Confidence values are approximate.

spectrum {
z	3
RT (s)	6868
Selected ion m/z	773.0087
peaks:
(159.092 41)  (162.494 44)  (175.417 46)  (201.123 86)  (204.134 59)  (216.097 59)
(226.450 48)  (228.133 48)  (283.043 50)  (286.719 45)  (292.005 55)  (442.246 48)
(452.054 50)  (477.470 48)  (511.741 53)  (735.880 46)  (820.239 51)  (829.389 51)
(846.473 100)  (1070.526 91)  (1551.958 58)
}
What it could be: {"NEWETPDNFNPGHFLDAEGK": "60%"}
Peak identities: immonium W 159.092, y2 204.134, a2 216.097, y15++ 829.389, y10 1070.526

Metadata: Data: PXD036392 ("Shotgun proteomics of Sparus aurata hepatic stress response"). The sample originates from Sparus aurata. Conditions of this sample: material: liver; trial: net handling; time: 45 days. Digestion was done with trypsin. The spectra were recorded on Q Exactive.